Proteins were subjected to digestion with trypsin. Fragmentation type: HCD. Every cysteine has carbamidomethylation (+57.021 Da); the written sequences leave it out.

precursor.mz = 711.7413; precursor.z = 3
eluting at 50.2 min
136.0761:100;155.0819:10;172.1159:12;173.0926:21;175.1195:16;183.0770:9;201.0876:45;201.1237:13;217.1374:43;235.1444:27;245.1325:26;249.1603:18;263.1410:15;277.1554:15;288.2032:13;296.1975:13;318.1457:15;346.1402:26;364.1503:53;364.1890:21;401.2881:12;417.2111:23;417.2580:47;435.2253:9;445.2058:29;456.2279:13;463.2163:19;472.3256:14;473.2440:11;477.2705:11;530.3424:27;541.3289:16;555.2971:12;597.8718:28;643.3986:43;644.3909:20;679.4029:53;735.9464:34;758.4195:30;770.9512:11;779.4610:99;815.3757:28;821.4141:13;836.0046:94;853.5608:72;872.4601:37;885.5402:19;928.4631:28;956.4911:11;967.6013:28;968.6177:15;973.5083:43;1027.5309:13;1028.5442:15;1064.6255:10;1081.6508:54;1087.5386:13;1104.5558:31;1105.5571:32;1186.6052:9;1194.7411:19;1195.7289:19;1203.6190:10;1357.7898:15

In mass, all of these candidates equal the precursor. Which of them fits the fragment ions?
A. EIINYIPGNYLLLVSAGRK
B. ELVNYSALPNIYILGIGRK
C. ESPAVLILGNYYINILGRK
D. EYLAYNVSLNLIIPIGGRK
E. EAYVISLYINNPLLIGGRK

Selected: E, EAYVISLYINNPLLIGGRK.

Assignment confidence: 99%
Fragment annotation: imm. Y at 136.08, y14++ at 779.46, y15++ at 836.00, y8 at 853.56, y10 at 1081.65, y12++ at 679.40, b3 at 364.15, y4 at 417.26, b2 at 201.09, y13++ at 735.95, b4-H2O at 445.21, y11++ at 597.87, y9 at 967.60, internal YV-CO at 235.14, y5 at 530.34, b3-H2O at 346.14, internal SLY at 364.19, a2 at 173.09, y16++ at 885.54, y11 at 1194.74, b4 at 463.22, internal LY-CO at 249.16, y10++ at 541.33, internal YV at 263.14, internal LY at 277.16, y12 at 1357.79, internal IS at 201.12, internal ISLY at 477.27, y14-NH3++ at 770.95, y10-NH3 at 1064.63, b2-H2O at 183.08, a4 at 435.23